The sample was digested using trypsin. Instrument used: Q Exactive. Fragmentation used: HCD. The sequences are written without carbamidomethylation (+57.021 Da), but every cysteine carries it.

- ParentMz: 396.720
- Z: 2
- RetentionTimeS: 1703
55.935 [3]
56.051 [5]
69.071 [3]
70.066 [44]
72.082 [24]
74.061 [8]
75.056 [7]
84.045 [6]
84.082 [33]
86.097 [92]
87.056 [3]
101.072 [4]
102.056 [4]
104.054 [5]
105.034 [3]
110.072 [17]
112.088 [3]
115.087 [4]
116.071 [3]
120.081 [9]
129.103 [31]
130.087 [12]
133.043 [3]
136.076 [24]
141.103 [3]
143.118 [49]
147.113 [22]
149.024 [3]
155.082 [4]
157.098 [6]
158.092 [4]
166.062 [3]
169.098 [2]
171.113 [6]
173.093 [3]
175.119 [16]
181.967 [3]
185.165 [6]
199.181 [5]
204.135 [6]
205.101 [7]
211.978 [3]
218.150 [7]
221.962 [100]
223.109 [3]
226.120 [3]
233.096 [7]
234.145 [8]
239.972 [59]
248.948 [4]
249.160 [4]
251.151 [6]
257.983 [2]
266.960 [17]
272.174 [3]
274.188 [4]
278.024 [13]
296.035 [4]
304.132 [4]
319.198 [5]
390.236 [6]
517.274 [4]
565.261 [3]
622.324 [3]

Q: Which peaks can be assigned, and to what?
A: 147.113 (y1+), 218.150 (y2+), 319.198 (y3+), 390.236 (y4+), 622.324 (y6+), 171.113 (b2+), 129.103 (y1-H2O+), 130.087 (y1-NH3+), 143.118 (a2+), 304.132 (internal-TMA), 74.061 (immonium T), 84.082 (immonium K-NH3), 86.097 (immonium L/I), 104.054 (immonium M)

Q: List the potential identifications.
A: GITMATAK, probability 98%

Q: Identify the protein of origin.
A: Talin-1 (TLN1, Q9Y490), residues 2181 to 2188 (other genes whose proteins hold it: 1).

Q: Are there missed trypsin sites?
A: It has none.

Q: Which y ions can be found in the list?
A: y1, y2, y3, y4 and y6.